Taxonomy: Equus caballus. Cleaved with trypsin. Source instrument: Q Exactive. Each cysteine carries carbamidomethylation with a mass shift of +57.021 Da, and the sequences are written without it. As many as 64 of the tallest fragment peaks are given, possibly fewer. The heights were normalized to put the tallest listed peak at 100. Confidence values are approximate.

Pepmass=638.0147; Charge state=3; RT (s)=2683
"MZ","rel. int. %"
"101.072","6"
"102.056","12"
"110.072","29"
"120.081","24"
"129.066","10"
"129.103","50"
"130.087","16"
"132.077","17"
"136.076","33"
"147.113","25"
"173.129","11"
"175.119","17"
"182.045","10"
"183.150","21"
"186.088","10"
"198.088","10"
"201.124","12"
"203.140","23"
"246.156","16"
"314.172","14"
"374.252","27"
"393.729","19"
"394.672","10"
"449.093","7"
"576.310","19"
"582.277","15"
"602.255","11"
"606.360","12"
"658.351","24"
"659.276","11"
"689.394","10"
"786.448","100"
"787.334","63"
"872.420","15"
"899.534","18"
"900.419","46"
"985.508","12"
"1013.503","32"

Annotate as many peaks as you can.
147.113 y1 +K | 374.252 y3 +AR | 576.310 y5 +SD | 689.394 y6 +L | 786.448 y7 +P | 393.729 y7^2 | 899.534 y8 +L | 602.255 b5 | 659.276 b6 +G | 787.334 b7 +Q | 900.419 b8 +L | 1013.503 b9 +L | 129.103 y1-18 | 130.087 y1-17 | 872.420 a8 | 985.508 a9 | 173.129 int LS-28 | 186.088 int GQ | 201.124 int LS | 101.072 immonium Q | 102.056 immonium E

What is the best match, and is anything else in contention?
RDENSGQLLLPLSDARK
Certainty: 0.99

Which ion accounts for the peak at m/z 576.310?
That peak, m/z 576.310, is y5: the last 5 residues (SDARK), charge 1+.